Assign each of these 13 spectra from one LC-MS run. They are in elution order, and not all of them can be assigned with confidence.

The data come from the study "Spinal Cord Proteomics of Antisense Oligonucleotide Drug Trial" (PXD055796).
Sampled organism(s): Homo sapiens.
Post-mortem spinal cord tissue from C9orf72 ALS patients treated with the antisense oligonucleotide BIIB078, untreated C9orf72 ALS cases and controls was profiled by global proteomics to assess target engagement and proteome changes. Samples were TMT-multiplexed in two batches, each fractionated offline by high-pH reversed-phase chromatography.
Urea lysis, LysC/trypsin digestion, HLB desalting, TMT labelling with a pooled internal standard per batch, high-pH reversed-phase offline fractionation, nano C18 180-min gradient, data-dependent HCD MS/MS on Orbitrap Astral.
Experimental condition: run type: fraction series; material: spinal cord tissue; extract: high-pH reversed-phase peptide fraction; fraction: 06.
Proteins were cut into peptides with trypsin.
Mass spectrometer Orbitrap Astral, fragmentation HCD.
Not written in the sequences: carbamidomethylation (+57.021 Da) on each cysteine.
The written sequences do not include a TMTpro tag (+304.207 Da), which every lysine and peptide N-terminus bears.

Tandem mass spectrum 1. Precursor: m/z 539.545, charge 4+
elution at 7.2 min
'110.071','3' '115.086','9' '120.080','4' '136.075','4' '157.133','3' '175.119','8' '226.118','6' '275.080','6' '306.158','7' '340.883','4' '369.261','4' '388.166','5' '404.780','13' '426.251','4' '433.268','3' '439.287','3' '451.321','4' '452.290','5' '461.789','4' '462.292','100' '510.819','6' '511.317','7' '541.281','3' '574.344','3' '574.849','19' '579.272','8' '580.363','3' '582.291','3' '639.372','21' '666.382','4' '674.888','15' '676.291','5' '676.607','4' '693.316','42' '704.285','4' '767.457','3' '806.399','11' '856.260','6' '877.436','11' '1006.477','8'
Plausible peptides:
- KADPQEAINCLMR selected as M+1 - 99%
Mods: only the fixed ones
Matched intensity: 79%
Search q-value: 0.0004
Order not fixed by the main ion series: C10-L11
Ions assigned: 462.29: b3++; 693.32: y5; 639.37: b6++; 574.85: b5++; 674.89: b7++; 404.78: b2++; 877.44: y7; 806.40: y6; 175.12: y1; 579.27: y4; 1006.48: y8; 306.16: y2; 511.32: b4++ isotope; 510.82: b4++; 226.12: int. PQ; 275.08: int. NC; 676.29: y5-NH3; 388.17: int. INC; 369.26: b1++

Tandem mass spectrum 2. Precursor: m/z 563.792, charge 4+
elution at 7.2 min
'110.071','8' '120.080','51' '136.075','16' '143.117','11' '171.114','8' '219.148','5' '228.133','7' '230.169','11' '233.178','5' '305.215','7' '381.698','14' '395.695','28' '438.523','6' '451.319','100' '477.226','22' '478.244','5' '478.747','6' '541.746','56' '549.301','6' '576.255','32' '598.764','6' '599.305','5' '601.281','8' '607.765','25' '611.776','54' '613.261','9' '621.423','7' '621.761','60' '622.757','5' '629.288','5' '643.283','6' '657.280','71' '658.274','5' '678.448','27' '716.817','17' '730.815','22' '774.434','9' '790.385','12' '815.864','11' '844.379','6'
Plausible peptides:
- TCSHYECAFLGGLK selected as M+1 - 99%
Mods: only the fixed ones
Matched intensity: 68%
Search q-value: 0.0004
Order not fixed by the main ion series: T1-H4
Ions assigned: 451.32: y1; 657.28: b8++; 621.76: b7++; 541.75: b6++; 120.08: immonium F; 395.70: b4++; 678.45: y4; 730.82: b9++; 477.23: b5++; 136.08: immonium Y; 790.39: b4; 815.86: b11++; 143.12: int. LG-CO; 110.07: immonium H; 171.11: int. LG; 228.13: int. LGG; 305.22: tag ion; 621.42: y3; 844.38: b12++

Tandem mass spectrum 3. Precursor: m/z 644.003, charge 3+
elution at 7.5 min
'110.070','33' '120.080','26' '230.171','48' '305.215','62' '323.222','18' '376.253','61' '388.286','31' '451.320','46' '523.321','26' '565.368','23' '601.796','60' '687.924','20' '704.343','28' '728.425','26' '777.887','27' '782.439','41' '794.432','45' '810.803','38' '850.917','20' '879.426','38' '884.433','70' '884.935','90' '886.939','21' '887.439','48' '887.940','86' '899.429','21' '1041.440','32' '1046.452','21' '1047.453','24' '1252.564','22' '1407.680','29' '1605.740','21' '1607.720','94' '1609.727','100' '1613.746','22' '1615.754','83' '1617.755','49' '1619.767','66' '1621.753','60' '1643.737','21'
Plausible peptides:
- AFPNPYADYNK with a sodium ion in place of a proton (+21.982 Da); the site is not settled - 90%
Ions assigned: 305.22: tag ion; 376.25: b1; 451.32: y1; 1407.68: y9; 704.34: y9++; 777.89: y10++; 523.32: b2; 728.43: y3; 120.08: immonium F; 565.37: y2

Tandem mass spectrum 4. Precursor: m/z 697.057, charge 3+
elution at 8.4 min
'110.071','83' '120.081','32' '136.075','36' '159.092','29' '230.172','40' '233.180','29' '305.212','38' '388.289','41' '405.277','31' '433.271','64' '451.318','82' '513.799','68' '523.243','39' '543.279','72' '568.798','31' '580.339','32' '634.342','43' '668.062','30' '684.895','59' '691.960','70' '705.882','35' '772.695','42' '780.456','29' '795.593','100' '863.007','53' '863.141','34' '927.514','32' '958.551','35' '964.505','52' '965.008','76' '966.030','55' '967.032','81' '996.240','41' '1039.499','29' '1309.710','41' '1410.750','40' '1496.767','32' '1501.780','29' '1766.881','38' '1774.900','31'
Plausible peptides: unknown

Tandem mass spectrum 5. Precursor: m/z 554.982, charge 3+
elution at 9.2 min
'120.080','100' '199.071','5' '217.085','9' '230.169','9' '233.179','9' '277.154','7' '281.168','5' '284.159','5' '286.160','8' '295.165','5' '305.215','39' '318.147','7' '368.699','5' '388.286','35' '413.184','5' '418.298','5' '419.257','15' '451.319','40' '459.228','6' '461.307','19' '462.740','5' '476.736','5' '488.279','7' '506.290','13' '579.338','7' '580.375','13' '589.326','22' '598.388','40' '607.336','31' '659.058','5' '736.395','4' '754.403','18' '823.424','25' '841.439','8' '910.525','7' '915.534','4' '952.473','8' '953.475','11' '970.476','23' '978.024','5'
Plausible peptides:
- NSTFSE(-h2o)IFK - 60%
- NSTFS(-h2o)EIFK - 25%
The site of the modification is ambiguous.
Ions assigned under the best match: 120.08: immonium F; 598.39: y2; 451.32: y1; 305.22: tag ion; 607.34: b3; 823.42: b5-H2O; 589.33: b3-H2O; 754.40: b4; 419.26: b1; 506.29: b2; 580.38: y2-H2O; 841.44: b5; 952.47: b6; 579.34: y7++; 488.28: b2-H2O; 199.07: int. SE(-h2o); 736.40: b4-H2O

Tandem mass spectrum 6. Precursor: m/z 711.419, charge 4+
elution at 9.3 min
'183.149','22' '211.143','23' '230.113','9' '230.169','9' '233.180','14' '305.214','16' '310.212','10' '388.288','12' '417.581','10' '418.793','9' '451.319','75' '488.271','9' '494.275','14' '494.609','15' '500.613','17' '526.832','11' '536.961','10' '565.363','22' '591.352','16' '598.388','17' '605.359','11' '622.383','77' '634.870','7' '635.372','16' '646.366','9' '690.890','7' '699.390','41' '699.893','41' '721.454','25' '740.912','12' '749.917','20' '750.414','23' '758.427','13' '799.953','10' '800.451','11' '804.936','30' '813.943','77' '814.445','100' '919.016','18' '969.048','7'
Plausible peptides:
- KVSEESETQPLVALVGNK selected as M+2 - 99%
Mods: only the fixed ones
Matched intensity: 80%
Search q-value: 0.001
Order not fixed by the main ion series: K1-V2, S3-E4, P10-L11, V12-L14
Ions assigned: 814.45: b9++ isotope; 622.38: y3; 813.94: b9++; 451.32: y1; 699.89: b7++ isotope; 699.39: b7++; 804.94: b9-H2O++; 721.45: y4; 750.41: b8++ isotope; 211.14: int. PL; 183.15: int. PL-CO; 565.36: y2; 749.92: b8++; 919.02: b11++; 591.35: b5++; 305.21: tag ion; 635.37: b6++ isotope; 740.91: b8-H2O++; 605.36: y3-NH3; 526.83: b4++; 310.21: int. PLV; 418.79: b2++; 230.11: int. TQ; 634.87: b6++

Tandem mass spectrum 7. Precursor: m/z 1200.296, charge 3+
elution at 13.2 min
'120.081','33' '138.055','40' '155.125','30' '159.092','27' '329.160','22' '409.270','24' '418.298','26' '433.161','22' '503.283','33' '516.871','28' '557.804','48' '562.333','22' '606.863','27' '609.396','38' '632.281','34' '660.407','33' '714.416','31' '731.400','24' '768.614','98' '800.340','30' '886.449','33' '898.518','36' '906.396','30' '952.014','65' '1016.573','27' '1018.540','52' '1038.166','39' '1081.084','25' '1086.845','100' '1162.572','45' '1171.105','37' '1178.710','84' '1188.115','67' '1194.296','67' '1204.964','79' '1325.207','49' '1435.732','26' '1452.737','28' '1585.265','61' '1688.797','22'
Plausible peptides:
- ITSAVWGPLGECIIAGHESGELNQYSAK selected as M+3 - 40%
- ISGLKCDTDVFATFEGDDVVM(ox)LQVVGR selected as M+3 - 10%
Different peptides fit this precursor.
Ions assigned under the best match: 609.40: y3; 159.09: immonium W; 418.30: b1

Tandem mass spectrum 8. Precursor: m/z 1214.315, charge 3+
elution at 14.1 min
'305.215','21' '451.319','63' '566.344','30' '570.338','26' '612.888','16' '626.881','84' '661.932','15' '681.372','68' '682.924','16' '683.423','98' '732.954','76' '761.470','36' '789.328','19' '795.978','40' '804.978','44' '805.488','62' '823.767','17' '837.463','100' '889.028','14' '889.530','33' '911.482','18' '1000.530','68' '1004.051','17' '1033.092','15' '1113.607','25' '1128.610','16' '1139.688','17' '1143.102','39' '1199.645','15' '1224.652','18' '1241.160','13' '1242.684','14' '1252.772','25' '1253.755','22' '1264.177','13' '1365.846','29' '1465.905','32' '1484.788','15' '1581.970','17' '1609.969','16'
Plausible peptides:
- CKLELLVGSPASCMELELYGVDDK selected as M+2 - 99%
Mods: only the fixed ones
Matched intensity: 72%
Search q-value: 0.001
Order not fixed by the main ion series: C1-E4, P10-A11, S12-M14, E15-E17, G20-V21
Ions assigned: 837.46: y5; 683.42: b6++; 626.88: b5++; 732.95: b7++; 1000.53: y6; 681.37: y3; 451.32: y1; 804.98: b9++; 795.98: b9-H2O++; 761.47: b8++; 889.53: b11++ isotope; 566.34: y2; 1365.85: b6; 570.34: b4++; 1113.61: y7; 1252.77: b5; 305.22: tag ion; 1224.65: y8-H2O; 1139.69: b4; 1004.05: b13-NH3++; 1484.79: y10; 889.03: b11++

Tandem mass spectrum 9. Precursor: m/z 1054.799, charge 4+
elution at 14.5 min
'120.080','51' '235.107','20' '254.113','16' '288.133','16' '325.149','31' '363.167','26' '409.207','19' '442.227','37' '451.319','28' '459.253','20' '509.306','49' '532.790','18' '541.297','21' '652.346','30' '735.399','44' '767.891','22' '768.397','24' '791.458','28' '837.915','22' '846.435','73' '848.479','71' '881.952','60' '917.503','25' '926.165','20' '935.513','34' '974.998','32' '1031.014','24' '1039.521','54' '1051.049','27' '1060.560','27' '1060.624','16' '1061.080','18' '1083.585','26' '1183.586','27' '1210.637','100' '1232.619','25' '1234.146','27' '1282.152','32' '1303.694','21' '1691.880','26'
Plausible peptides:
- GFPEISFQPSSAVVVTWESVAPYQGPSRDPDQK selected as M+2 - 90%
Mods: only the fixed ones
Matched intensity: 74%
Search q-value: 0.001
Order not fixed by the main ion series: G1-F2, P3-E4, F7-Q8, P9-V13, V15-W17, S19-V20, P22-Q24, G25-D29, P30-Q32
Ions assigned: 1210.64: b8; 846.44: y12++; 848.48: b5; 881.95: y13++; 1039.52: y16++; 120.08: immonium F; 509.31: b2; 735.40: b4; 442.23: int. PSSAV; 935.51: b6; 1282.15: y20++; 975.00: y15++; 652.35: y9++; 791.46: y4; 451.32: y1; 1691.88: y12; 363.17: int. SFQ; 1232.62: y19++; 917.50: b6-H2O; 1031.01: y16-NH3++; 837.92: y12-NH3++; 541.30: int. PSSAVV; 1303.69: y9; 235.11: int. SF; 288.13: int. TW

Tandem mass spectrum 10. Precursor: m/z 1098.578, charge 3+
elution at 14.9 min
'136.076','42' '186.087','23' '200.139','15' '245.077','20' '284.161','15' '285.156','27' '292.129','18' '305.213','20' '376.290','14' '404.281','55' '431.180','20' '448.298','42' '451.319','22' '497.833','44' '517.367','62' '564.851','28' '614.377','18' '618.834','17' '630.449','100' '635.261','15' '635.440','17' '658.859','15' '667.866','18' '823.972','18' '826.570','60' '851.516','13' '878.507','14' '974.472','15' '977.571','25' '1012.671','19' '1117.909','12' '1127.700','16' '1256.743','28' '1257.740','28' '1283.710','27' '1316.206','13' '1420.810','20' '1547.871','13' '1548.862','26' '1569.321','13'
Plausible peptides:
- LMSELVSNGVQIYQFPTDDDTIAK selected as M+1 - 60%
Ions assigned: 136.08: immonium Y; 977.57: b6; 451.32: y1; 305.21: tag ion; 635.44: y3; 878.51: b5; 851.52: y5

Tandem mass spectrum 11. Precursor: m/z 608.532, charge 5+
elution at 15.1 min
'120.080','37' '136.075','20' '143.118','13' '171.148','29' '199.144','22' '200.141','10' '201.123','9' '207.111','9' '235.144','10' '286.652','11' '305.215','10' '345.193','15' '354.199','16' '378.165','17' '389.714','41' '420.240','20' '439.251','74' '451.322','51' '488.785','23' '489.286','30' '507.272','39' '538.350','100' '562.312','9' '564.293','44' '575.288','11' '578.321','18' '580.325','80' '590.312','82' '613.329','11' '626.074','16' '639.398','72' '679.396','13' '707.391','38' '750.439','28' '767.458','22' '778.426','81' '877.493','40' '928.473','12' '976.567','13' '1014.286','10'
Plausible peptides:
- DSTVAVVVYDITNLNSFQQTSK selected as M+1 - 90%
Mods: only the fixed ones
Matched intensity: 75%
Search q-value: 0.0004
Order not fixed by the main ion series: T3-V4, V8-Q18
Ions assigned: 538.35: y2; 590.31: b3-H2O; 778.43: b5; 580.33: a3; 439.25: y5-H2O++; 639.40: y3; 451.32: y1; 877.49: b6; 507.27: b2; 707.39: b4; 120.08: immonium F; 171.15: int. VV-CO; 750.44: y4-NH3; 199.14: int. VV; 767.46: y4; 420.24: b1; 136.08: immonium Y; 378.17: int. VYD; 679.40: a4; 976.57: b7; 613.33: y8-H2O++; 305.22: tag ion; 201.12: int. TV

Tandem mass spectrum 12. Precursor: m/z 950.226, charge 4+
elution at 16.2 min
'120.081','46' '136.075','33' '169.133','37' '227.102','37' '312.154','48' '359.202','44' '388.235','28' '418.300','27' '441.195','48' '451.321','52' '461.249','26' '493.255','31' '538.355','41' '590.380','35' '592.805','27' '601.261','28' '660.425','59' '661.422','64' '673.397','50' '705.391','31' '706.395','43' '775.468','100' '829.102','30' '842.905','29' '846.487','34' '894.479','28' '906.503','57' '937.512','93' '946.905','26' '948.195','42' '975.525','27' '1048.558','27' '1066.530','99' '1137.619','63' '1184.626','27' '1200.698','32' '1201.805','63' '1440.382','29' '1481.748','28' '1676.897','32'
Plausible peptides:
- ATIANMCPEYGATAAFFPVDEVSITYLVQTGR selected as M+1 - 90%
Mods: only the fixed ones
Matched intensity: 51%
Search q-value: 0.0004
Order not fixed by the main ion series: A1-I3, P8-F17, P18-V22, S23-I24, T25-Y26, L27-V28, Q29-R32
Ions assigned: 775.47: b5; 1066.53: b7; 937.51: y8; 661.42: b4; 1137.62: y10; 906.50: b6; 673.40: y6; 312.15: int. PVD; 441.20: int. PVDE; 120.08: immonium F; 227.10: int. PE; 590.38: b3; 136.08: immonium Y; 1676.90: y15; 1048.56: y19-NH3++; 461.25: y4

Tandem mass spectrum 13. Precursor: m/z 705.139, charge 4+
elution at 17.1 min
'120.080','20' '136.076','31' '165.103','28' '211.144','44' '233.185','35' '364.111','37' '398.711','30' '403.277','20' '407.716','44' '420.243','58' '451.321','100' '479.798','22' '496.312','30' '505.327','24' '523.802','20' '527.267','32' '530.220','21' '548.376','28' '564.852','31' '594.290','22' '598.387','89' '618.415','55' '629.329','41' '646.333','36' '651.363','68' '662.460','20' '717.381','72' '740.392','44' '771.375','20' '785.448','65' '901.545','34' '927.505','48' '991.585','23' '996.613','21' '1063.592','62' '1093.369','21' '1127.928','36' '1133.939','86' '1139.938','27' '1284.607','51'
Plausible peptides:
- DPEAPIFQVADYGIVADLFK selected as M+1 - 90%
Mods: only the fixed ones
Matched intensity: 30%
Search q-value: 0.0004
Order not fixed by the main ion series: P2-E3, P5-I6, F7-I14, V15-L18
Ions assigned: 451.32: y1; 598.39: y2; 717.38: b4; 420.24: b1; 927.51: b6; 646.33: b3; 136.08: immonium Y; 996.61: y6; 120.08: immonium F